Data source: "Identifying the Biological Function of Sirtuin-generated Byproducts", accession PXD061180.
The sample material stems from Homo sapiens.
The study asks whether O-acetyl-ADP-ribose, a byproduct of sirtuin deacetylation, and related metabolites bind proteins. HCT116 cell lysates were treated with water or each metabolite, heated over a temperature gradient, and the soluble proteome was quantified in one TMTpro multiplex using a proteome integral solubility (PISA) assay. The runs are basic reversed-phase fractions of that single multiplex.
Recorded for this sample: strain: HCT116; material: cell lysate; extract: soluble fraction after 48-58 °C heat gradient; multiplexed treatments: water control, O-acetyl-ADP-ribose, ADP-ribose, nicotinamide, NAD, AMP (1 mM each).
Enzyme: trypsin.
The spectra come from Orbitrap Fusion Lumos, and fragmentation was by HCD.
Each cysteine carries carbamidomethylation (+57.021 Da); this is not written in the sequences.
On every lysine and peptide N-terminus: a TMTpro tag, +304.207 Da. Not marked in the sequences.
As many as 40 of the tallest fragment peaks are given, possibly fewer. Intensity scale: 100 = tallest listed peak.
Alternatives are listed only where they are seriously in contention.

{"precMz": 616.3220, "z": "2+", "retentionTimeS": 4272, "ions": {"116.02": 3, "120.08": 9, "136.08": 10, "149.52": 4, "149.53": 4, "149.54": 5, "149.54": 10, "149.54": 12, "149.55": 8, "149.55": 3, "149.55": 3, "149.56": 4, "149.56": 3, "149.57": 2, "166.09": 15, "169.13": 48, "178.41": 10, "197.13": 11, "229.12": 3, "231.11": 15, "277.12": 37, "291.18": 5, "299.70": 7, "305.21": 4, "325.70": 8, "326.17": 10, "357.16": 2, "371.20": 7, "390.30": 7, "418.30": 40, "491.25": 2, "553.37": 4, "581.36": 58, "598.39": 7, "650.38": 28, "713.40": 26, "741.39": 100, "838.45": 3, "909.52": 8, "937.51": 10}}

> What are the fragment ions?
120.08 (immonium F); 136.08 (immonium Y); 166.09 (y1); 169.13 (int PV-CO); 197.13 (int PV); 229.12 (int VE); 277.12 (y2-H2O); 305.21 (tag ion); 326.17 (int PVE); 357.16 (int CPV); 390.30 (a1); 418.30 (b1); 491.25 (y4); 553.37 (a2); 581.36 (b2); 713.40 (a3); 741.39 (b3); 838.45 (b4); 909.52 (a5); 937.51 (b5)

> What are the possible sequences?
LYCPVEF
Reliability: 99%

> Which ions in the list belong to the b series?
b1, b2, b3, b4 and b5.

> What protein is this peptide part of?
Spermine synthase (SMS, P52788), residues 335 to 341.

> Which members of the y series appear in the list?
y1 and y4.